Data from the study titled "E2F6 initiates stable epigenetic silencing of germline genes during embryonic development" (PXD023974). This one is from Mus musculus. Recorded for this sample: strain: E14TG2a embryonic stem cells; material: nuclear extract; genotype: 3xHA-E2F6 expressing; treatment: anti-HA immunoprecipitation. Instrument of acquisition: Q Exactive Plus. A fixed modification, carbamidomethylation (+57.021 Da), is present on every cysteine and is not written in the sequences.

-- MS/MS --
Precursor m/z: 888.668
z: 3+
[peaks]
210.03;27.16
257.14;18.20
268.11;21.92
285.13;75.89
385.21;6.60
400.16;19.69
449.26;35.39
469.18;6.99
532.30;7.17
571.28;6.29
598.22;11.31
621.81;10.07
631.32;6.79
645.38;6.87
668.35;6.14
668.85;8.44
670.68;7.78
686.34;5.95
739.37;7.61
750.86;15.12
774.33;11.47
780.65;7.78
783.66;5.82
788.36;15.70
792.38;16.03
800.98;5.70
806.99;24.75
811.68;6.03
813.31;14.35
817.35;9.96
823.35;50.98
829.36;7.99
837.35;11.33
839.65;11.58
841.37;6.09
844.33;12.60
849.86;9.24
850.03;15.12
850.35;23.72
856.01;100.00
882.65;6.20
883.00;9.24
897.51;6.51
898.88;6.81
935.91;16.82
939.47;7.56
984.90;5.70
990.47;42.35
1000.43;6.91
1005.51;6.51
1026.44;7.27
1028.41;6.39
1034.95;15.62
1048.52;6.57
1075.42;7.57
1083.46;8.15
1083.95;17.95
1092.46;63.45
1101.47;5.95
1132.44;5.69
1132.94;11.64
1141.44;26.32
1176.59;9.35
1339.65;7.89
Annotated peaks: 897.51: y6, 449.26: y6++, 621.81: y9++, 686.34: y10++, 750.86: y11++, 841.37: y12++, 898.88: y13++, 984.90: y15++, 1132.94: y17++, 839.65: y19+++, 285.13: b2, 400.16: b3, 792.38: y12-H3PO4++, 935.91: y15-H3PO4++, 1000.43: y16-H3PO4++, 1083.95: y17-H3PO4++, 1141.44: y18-H3PO4++, 469.18: b4-H3PO4, 598.22: b5-H3PO4, 257.14: a2, 856.01: parent-H3PO4+++, 883.00: parent-NH3+++
Sequences that fit:
- FHDS[+79.9663]EGDDT[+79.9663]EETEDYRQFRK, 0.99
Modified residues: phosphorylation on S4 and phosphorylation on T9 | Monoisotopic mass: 2662.9851 Da